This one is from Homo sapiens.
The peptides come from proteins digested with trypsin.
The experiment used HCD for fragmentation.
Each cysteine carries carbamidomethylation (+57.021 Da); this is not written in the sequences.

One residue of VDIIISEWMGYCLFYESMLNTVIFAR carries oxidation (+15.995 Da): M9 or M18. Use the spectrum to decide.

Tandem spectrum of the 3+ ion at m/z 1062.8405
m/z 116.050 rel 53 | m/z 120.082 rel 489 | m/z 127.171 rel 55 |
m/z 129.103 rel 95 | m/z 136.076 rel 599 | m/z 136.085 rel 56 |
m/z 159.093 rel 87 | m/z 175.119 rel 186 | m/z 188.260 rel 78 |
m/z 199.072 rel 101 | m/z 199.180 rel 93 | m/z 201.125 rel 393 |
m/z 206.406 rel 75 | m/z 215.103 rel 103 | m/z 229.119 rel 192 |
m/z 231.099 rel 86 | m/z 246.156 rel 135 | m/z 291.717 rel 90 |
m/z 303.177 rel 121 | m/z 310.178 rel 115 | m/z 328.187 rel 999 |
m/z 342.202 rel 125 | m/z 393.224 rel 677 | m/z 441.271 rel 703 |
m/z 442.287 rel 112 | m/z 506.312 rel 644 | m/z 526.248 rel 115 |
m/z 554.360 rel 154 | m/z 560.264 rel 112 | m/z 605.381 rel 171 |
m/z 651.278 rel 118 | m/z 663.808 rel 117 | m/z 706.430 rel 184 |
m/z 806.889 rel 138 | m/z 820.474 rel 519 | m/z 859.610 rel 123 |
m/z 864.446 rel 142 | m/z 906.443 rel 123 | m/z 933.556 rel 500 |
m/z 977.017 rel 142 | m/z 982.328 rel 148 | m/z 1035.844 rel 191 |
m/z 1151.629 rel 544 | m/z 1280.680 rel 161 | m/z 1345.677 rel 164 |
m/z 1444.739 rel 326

For y_10 at 1151.629 and y_11 at 1280.680, M9 gives a match and placement on M18 gives none. The modification resides on M9; written in full, VDIIISEWM[+15.9949]GYCLFYESMLNTVIFAR.

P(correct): 90%
Peak annotations:
120.082 immonium F
136.076 immonium Y
159.093 immonium W
175.119 y_1
201.125 internal-IS
215.103 b_2
229.119 internal-DI
246.156 y_2
310.178 b_3-H2O
328.187 b_3
342.202 internal-DII
393.224 y_3
441.271 b_4
506.312 y_4
554.360 b_5
605.381 y_5
706.430 y_6
820.474 y_7
933.556 y_8
1151.629 y_10
1280.680 y_11